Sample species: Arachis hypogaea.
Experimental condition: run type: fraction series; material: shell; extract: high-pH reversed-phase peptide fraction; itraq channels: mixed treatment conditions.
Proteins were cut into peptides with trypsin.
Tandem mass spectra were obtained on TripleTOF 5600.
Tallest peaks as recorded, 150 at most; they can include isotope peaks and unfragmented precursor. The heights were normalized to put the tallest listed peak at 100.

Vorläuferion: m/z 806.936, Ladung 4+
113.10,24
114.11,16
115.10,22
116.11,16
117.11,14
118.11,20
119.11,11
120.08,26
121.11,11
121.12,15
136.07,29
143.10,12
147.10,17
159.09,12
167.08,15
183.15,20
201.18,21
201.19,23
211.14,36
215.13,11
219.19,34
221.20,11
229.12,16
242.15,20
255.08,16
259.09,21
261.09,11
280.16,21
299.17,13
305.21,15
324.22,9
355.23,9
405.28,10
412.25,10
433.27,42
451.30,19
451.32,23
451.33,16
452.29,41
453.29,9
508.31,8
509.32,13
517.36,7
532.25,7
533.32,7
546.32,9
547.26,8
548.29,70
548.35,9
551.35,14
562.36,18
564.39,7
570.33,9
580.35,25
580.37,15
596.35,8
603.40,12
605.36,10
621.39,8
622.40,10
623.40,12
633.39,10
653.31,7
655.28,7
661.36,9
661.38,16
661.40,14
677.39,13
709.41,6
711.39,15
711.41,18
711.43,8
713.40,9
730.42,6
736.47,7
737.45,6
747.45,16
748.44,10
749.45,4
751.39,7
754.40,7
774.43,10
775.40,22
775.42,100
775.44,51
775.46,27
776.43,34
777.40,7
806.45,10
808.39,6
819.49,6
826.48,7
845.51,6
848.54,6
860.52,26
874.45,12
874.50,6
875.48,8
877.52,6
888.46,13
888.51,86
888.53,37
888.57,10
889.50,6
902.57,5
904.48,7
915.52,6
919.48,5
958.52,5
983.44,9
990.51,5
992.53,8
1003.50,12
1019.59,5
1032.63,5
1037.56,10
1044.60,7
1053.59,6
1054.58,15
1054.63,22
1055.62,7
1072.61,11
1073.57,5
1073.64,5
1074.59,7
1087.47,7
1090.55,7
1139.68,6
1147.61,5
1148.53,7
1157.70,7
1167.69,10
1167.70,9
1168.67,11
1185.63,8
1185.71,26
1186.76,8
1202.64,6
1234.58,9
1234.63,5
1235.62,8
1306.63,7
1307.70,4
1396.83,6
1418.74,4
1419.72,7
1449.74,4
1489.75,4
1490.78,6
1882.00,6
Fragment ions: 113.10 -> tag reporter, 114.11 -> tag reporter, 115.10 -> tag reporter, 116.11 -> tag reporter, 117.11 -> tag reporter, 118.11 -> tag reporter, 119.11 -> tag reporter, 121.11 -> tag reporter, 121.12 -> tag reporter, 299.17 -> internal QVA, 305.21 -> cleaved tag, 355.23 -> internal IIQ, 405.28 -> a1, 433.27 -> b1, 451.32 -> y1, 508.31 -> internal PSLPI, 548.29 -> b2, 551.35 -> internal PIIQV, 562.36 -> y2-H2O, 580.35 -> y2, 633.39 -> a3, 653.31 -> y9++, 661.38 -> b3, 711.41 -> y3, 775.42 -> b4, 776.43 -> b4 iso1, 874.45 -> y4, 888.51 -> b5, 1003.50 -> y5, 1044.60 -> a7, 1054.58 -> b7-H2O, 1072.61 -> b7, 1090.55 -> y6, 1167.69 -> b8-H2O, 1168.67 -> b8-NH3, 1234.58 -> y8, 1418.74 -> y10, 1489.75 -> y11
Rank 1: (itraq8)-QDLNLPSLPIIQVAIASGSEYMEK(itraq8) (0.99)
Elemental formula: C130[13C]14H238N34[15N]2O44S
Explained intensity: 37%
Precursor neutral mass: 3223.715 Da
Residues whose order the peaks leave open: P6-S7, L8-V13, S17-G18